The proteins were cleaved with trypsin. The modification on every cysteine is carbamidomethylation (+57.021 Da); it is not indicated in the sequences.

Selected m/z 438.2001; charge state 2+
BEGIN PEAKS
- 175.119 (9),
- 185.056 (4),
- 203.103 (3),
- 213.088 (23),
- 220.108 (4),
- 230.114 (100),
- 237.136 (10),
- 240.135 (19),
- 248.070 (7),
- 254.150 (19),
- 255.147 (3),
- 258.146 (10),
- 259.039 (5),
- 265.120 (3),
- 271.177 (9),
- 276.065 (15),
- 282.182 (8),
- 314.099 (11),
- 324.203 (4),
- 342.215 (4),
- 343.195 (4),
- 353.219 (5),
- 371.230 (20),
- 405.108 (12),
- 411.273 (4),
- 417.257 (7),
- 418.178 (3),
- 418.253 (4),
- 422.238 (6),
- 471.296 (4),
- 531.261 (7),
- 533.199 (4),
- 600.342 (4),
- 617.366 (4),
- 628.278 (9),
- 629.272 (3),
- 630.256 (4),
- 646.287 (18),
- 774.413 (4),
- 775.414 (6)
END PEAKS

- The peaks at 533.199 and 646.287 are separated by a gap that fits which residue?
  Gap 113.088: leucine or isoleucine (L/I), residue mass 113.084.

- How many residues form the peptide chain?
  Residue count: 7.

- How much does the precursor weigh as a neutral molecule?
  874.386 Da, from (m/z − 1.00728) × 2.

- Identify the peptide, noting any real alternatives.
  DCEKIPN
Assignment confidence: 90%

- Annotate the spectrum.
  230.11 → y2
343.20 → y3
471.30 → y4
600.34 → y5
276.07 → b2
405.11 → b3
533.20 → b4
646.29 → b5
213.09 → y2-NH3
628.28 → b5-H2O
629.27 → b5-NH3
248.07 → a2
240.14 → int EK-H2O
258.15 → int EK
353.22 → int EKI-H2O
371.23 → int EKI
418.18 → int CEK
531.26 → int CEKI

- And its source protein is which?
  WAP domain-containing protein (M3Z1Q1, Mustela putorius), residues 45 to 51 (shared; other genes: 1).

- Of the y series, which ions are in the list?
  y2, y3, y4 and y5.

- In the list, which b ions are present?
  b2, b3, b4 and b5.

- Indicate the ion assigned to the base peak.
  m/z 230.114 is due to y2, that is, the last 2 residues (PN), charge 1+.